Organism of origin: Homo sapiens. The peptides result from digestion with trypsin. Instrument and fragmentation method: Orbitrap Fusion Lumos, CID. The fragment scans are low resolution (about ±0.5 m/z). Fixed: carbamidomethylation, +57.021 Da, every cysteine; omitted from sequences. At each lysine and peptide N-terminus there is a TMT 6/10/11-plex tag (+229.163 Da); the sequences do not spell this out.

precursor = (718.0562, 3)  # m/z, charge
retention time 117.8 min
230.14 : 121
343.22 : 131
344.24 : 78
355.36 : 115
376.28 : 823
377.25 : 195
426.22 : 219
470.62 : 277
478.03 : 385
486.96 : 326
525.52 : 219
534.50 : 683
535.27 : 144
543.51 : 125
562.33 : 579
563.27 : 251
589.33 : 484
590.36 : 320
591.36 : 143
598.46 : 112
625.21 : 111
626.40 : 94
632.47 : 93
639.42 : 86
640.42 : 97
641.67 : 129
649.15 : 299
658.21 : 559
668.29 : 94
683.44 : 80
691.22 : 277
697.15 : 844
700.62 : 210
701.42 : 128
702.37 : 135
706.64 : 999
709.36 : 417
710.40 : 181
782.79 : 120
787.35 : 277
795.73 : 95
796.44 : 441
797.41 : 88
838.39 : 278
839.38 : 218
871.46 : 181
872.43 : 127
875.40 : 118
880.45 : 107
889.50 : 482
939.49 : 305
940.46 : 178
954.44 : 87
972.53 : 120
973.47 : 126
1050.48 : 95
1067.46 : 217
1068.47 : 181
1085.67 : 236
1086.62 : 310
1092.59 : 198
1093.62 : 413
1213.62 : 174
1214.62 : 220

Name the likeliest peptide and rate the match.
PVYPGQTLQTEM[+15.9949]WK [99%]

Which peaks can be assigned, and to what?
| m/z | ion |
|---|---|
| 355.36 | y3++ |
| 376.28 | y1 |
| 377.25 | y1 M+1 |
| 426.22 | b2 |
| 478.03 | b7-H2O++ |
| 486.96 | b7++ |
| 534.50 | b8-H2O++ or y6++ |
| 543.51 | b8++ |
| 562.33 | y2 |
| 563.27 | y2 M+1 |
| 589.33 | b3 |
| 598.46 | b9-H2O++ |
| 632.47 | y8-H2O++ |
| 658.21 | b10++ |
| 668.29 | b4-H2O |
| 709.36 | y3 |
| 710.40 | y3 M+1 |
| 838.39 | y4 |
| 871.46 | b6 |
| 872.43 | b6 M+1 |
| 939.49 | y5 |
| 940.46 | y5 M+1 |
| 972.53 | b7 |
| 1050.48 | y6-NH3 |
| 1067.46 | y6 |
| 1068.47 | y6 M+1 |
| 1085.67 | b8 |
| 1213.62 | b9 |

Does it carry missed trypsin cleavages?
No missed cleavages.

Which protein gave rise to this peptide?
Peroxisomal multifunctional enzyme type 2 (HSD17B4, P51659), residues 566 to 579.